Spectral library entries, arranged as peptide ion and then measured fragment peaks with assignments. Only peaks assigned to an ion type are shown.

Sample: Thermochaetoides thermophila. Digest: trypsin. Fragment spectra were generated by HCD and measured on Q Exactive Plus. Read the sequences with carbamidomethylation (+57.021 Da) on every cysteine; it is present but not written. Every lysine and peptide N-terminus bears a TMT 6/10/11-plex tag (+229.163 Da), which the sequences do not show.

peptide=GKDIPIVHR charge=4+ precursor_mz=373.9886
110.071 ... 4.2 = immonium H | 156.592 ... 1.1 = y2(2+) | 158.092 ... 1.6 = y1-NH3
175.119 ... 11.4 = y1 | 230.170 ... 1.9 = cleaved tag | 237.134 ... 2.6 = int. VH
294.167 ... 1.1 = y2-H2O | 295.151 ... 3.6 = y2-NH3 | 312.177 ... 8.6 = y2
322.727 ... 3.7 = b2(2+) | 380.241 ... 100.0 = b3(2+) | 394.218 ... 1.8 = y3-NH3
411.245 ... 18.3 = y3 | 436.783 ... 29.7 = b4(2+) | 485.310 ... 3.1 = b5(2+)
524.330 ... 6.9 = y4 | 541.852 ... 1.6 = b6(2+) | 604.358 ... 2.8 = y5-NH3
621.382 ... 4.1 = y5
Probability: 99%